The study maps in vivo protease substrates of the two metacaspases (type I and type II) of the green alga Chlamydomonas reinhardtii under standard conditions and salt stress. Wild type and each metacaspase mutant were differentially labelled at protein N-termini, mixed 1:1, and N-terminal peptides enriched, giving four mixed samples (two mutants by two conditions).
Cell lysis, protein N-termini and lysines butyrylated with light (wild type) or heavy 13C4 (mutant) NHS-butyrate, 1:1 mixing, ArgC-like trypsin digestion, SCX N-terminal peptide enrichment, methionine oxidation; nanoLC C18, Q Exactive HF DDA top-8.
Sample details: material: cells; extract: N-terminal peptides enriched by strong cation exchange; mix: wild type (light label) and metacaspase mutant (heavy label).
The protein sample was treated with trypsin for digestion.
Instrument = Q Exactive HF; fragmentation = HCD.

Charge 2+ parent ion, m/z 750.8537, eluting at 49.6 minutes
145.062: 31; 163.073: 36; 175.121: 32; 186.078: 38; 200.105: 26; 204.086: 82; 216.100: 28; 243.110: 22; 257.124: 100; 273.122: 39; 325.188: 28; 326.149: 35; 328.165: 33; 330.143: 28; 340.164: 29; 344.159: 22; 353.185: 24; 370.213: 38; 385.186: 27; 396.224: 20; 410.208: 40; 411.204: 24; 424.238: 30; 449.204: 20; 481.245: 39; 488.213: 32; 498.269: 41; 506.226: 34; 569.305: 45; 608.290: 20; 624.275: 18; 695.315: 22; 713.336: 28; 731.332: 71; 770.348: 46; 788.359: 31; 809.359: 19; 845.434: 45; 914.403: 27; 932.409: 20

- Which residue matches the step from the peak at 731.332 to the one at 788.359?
  Gap 57.027: glycine (G), residue mass 57.021.

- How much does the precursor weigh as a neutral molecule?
  1499.693 Da, obtained as 2 × (m/z − 1.00728).

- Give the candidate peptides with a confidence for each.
  1. GAQAGLASGGPGAGTGGAGS: confident

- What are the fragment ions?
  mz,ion
145.06,y2-H2O
163.07,y2
200.11,AQ internal
216.10,y3-H2O
243.11,GGAG internal
257.12,b3
273.12,y4-H2O
328.17,b4
330.14,y5-H2O
370.21,QAGL internal
385.19,b5
449.20,y6
481.25,b6-NH3
488.21,y7-H2O
498.27,b6
506.23,y7
569.31,b7
713.34,y10-H2O
731.33,y10
770.35,y11-H2O
788.36,y11
914.40,y13-H2O
932.41,y13